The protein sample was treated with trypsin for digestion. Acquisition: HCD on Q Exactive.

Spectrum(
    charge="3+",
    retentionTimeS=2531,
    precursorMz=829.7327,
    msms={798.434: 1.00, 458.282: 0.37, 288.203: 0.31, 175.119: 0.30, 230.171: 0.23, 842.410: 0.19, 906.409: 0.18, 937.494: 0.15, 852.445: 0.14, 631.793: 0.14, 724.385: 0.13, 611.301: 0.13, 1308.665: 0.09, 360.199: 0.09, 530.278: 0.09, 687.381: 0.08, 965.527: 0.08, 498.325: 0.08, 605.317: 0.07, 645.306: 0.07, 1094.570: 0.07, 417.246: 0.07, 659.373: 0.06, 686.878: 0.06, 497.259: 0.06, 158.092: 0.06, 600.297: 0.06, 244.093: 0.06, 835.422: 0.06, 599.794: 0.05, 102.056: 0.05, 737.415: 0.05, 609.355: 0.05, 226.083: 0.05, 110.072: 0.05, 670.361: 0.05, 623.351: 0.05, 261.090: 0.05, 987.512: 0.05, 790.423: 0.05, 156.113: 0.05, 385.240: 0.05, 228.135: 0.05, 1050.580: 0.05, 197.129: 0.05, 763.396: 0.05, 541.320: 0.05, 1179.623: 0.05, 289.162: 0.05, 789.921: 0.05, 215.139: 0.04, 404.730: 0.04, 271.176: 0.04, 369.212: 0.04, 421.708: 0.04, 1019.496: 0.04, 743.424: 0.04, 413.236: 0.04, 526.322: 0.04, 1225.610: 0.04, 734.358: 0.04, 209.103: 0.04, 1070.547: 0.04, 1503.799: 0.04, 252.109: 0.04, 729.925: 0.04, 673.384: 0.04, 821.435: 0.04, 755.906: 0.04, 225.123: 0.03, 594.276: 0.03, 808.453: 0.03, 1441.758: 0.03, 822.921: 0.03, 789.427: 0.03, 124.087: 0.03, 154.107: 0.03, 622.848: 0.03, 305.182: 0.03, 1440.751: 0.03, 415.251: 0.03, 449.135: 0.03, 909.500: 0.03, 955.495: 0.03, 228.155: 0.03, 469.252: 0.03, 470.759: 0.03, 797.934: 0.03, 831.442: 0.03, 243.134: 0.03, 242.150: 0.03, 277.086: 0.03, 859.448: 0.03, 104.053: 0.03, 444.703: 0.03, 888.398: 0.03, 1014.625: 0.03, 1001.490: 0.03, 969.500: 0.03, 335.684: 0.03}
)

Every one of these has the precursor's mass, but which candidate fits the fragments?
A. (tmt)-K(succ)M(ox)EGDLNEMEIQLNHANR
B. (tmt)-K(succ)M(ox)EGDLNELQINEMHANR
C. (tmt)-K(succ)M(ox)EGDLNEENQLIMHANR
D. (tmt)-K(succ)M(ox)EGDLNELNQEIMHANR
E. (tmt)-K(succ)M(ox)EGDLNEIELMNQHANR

Answer A: (tmt)-K(succ)M(ox)EGDLNEMEIQLNHANR. Count the b and y ions that match: 16 for A, 11 for B, 11 for C, 11 for D and 11 for E.

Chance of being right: 0.90
Ions assigned: 175.119 -> y1 +R | 289.162 -> y2 +N | 360.199 -> y3 +A | 497.259 -> y4 +H | 611.301 -> y5 +N | 724.385 -> y6 +L | 852.445 -> y7 +Q | 965.527 -> y8 +I | 1094.570 -> y9 +E | 1225.610 -> y10 +M | 458.282 -> b1 +(tmt)-K(succ) | 605.317 -> b2 +M(ox) | 734.358 -> b3 +E | 906.409 -> b5 +GD | 1019.496 -> b6 +L | 631.793 -> b8^2 +NE | 158.092 -> y1-NH3 | 594.276 -> y5-NH3 | 835.422 -> y7-NH3 | 541.320 -> b2-CH4SO | 670.361 -> b3-CH4SO | 842.410 -> b5-CH4SO | 888.398 -> b5-H2O | 444.703 -> b5-H2O^2 | 955.495 -> b6-CH4SO | 1001.490 -> b6-H2O | 449.135 -> internal M(ox)EGD | 102.056 -> imm(E) | 104.053 -> imm(M) | 110.072 -> imm(H) | 230.171 -> whole tag